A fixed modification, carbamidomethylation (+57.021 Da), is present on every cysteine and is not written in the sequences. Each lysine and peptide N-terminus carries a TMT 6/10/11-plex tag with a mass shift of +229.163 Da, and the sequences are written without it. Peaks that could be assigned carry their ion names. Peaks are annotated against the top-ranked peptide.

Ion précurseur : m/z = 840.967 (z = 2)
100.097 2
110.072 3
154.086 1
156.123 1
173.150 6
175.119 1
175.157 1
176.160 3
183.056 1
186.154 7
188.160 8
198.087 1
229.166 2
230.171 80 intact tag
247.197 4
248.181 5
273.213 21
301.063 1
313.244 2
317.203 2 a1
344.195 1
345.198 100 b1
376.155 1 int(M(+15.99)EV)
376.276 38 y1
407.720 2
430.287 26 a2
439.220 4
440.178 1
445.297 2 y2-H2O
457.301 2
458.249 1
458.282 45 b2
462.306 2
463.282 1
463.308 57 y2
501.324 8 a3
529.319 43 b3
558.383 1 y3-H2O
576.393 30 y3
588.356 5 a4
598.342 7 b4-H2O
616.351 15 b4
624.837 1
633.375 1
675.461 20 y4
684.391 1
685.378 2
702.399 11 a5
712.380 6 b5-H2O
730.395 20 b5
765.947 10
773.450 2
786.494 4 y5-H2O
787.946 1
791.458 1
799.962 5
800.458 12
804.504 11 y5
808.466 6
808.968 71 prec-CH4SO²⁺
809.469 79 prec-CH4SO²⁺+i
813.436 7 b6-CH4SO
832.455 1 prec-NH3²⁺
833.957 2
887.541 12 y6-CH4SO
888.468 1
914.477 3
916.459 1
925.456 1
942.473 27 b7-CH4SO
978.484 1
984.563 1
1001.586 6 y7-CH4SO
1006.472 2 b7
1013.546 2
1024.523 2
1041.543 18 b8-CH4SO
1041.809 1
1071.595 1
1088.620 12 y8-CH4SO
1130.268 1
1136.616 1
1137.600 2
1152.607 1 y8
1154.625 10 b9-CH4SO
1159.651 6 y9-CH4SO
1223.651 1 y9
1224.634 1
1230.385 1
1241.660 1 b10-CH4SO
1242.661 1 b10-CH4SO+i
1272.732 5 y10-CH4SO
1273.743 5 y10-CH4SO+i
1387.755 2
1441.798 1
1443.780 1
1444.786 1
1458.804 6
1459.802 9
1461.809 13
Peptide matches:
#1 DLASNM(+15.99)EVISK (prob. 99%)
Elemental formula: C66[13C]8H127N15[15N]2O24S
Calculated mass: 1679.9170 Da
Protein match: Myosin-1 (Myh1, Q5SX40)
Neutral mass: 1679.919 Da
Residues whose order the peaks leave open: none

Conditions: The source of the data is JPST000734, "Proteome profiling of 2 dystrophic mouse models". Taxon: Mus musculus. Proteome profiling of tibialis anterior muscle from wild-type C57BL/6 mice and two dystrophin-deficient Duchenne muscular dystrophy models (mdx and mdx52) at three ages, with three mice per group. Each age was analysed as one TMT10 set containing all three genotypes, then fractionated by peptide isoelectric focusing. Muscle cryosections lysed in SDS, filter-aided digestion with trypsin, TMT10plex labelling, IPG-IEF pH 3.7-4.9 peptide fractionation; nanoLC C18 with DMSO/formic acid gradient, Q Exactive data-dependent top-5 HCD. Sample details: strain: C57BL/6 background; material: tibialis anterior muscle; health: mixed: healthy and Duchenne muscular dystrophy models; time: 16 weeks of age; multiplexed genotypes: wild type, mdx, mdx52 (3 mice each); fraction: IEF fraction 33. The digesting enzyme was trypsin. For these measurements the instrument was Q Exactive and fragmentation was done by HCD.